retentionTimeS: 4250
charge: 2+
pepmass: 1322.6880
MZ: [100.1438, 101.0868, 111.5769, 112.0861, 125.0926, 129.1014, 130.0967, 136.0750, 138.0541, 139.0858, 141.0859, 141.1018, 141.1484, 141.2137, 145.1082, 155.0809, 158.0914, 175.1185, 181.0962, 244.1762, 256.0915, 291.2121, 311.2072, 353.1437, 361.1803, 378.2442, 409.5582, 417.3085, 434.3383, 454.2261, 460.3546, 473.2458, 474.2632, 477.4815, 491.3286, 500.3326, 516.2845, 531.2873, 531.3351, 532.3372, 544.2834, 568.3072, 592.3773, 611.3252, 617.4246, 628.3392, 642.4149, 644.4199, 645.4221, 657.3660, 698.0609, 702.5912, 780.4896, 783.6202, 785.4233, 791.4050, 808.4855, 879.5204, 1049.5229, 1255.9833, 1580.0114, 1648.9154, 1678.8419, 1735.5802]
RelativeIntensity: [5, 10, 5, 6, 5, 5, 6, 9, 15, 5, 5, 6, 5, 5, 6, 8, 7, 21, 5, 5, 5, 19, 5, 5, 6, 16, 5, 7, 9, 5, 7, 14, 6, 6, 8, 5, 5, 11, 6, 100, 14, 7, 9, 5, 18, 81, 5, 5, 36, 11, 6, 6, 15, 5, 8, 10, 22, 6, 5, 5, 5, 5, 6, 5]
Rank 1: [iTRAQ4plex]-K[iTRAQ4plex]DLYANNVLSGGTTMYPGIADR, secure
Precursor mass error: +1.7 ppm
Intensity explained: 56%
Bonds covered: 11 of 21
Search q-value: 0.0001
Neutral mass: 2643.361 Da
Peak assignments: 175.1185 = y1 +R, 361.1803 = y3 +AD, 474.2632 = y4 +I, 531.2873 = y5 +G, 628.3392 = y6 +P, 791.4050 = y7 +Y, 417.3085 = b1 +[iTRAQ4plex]-K[iTRAQ4plex], 532.3372 = b2 +D, 645.4221 = b3 +L, 808.4855 = b4 +Y, 879.5204 = b5 +A, 158.0914 = y1-17, 611.3252 = y6-17, 617.4246 = a3, 780.4896 = a4, 155.0809 = int. PG, 454.2261 = int. PGIAD, 112.0861 = immonium R-17, 136.0750 = immonium Y, 145.1082 = whole tag

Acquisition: Sample origin: Homo sapiens. Sample conditions: material: brain vessel tissue; groups in itraq mix: control and three intracranial aneurysm subgroups (pooled). The protease here was trypsin. Instrument: LTQ Orbitrap (fragmentation by HCD).